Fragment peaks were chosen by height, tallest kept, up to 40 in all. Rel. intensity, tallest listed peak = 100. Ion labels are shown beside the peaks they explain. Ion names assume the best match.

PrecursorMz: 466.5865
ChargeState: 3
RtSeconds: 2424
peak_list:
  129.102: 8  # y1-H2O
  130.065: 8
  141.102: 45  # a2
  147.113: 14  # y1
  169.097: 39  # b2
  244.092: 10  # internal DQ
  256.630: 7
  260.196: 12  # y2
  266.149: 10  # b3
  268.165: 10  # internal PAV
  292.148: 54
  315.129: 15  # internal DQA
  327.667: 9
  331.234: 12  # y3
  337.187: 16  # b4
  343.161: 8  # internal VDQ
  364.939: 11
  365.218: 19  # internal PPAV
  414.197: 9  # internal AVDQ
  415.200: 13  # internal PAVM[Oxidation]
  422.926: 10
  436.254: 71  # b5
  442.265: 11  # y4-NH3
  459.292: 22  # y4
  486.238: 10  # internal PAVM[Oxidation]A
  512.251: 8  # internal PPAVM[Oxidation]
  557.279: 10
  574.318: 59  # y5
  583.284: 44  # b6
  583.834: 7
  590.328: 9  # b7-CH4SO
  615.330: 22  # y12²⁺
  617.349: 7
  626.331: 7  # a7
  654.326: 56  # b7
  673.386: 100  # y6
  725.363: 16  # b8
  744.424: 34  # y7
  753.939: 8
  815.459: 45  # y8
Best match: APPAVM[Oxidation]AAVDQALK (98%)
Mods: oxidation on M6; Mass error: -0.5 ppm; Intensity explained: 85%; Bond coverage: 12 of 13; Protein match: Peroxisomal 2,4-dienoyl-CoA reductase [(3E)-enoyl-CoA-producing] (DECR2, Q9NUI1); Position in protein: 89-102; Residues whose order the peaks leave open: A1-P2

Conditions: Sample from Homo sapiens. The proteins were cleaved with trypsin. Fragmentation used: HCD.